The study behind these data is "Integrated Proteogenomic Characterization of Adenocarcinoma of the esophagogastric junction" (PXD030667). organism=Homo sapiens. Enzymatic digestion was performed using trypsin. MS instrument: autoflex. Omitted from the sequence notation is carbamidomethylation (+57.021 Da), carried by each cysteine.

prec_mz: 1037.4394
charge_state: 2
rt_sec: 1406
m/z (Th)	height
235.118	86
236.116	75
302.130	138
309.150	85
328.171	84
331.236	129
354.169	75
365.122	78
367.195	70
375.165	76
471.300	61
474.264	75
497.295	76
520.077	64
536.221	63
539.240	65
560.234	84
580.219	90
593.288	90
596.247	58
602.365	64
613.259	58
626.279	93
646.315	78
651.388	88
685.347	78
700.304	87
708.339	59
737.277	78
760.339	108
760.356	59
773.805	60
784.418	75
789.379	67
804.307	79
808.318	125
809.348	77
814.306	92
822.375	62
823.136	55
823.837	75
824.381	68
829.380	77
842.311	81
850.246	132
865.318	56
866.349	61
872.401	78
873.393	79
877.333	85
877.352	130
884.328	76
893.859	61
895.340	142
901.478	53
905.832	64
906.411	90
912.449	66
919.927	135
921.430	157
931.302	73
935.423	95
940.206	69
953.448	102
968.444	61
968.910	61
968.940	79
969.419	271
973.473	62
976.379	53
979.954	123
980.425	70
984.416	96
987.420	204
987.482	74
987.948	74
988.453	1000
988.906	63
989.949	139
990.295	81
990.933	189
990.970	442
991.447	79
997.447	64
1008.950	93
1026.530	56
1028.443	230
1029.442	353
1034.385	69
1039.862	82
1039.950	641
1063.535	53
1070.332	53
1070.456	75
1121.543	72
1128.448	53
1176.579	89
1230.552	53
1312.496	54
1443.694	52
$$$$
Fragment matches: b2+ 235.118, y3+ 331.236, b8+ 737.277, b19-H3PO4++ 773.805, y10-H3PO4+ 784.418, b9+ 808.318, b10-H2O+ 877.352, b10+ 895.340, y22-H3PO4++ 919.927, y11-H2O+ 935.423, y11+ 953.448, y22++ 968.910, precursor-H3PO4++ 988.453, precursor-H2O++ 1028.443
Call: HPGGGESDASPEAGS(ph)GGGGVALK (probable)
Mods: phosphorylation on S15
Monoisotopic mass: 2072.8800 Da
Mass error: -7.6 ppm
Matched intensity: 23%
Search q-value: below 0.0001
Protein's organism: Homo sapiens
Measured neutral mass: 2072.864 Da